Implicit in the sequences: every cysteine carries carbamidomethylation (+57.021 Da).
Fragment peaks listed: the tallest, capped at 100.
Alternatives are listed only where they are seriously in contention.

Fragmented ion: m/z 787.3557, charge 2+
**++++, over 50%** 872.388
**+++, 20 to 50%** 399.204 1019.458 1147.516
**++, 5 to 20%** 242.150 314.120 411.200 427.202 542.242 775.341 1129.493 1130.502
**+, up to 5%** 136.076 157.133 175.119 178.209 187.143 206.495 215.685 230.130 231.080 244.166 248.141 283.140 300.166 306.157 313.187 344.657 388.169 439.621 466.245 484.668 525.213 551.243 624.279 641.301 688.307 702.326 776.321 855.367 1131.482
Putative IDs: {"[Gln->pyro-Glu]-QMAIQFPSHNMMR": "high"}
PTMs: cyclisation to pyroglutamate on the N-terminus; Calculated monoisotopic mass: 1572.7000 Da; Mass error: -2.0 ppm; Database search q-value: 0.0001; Observed mass: 1572.697 Da
Fragment assignments:
y7 872.388
y8 1019.458
y9 1147.516
a4 399.204
b4 427.202
y9-NH3 1130.502
int IQ 242.150
y9-H2O 1129.493
y6 775.341
b3 314.120
y4 551.243
y7-NH3 855.367
b6 702.326
y5 688.307
y1 175.119
int AIQ 313.187
y2 306.157
y6++ 388.169

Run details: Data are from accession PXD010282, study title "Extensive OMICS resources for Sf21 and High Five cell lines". The study covers Spodoptera frugiperda and Trichoplusia ni. Sample conditions: strain: High Five; material: cells; extract: tryptic peptides, high pH reversed-phase prefractionated; method: MaxQuant Andromeda peak list, HCD FTMS. Proteolysis: trypsin. The peak lists were processed by MaxQuant, which moves fragments of known charge to their 1+ m/z.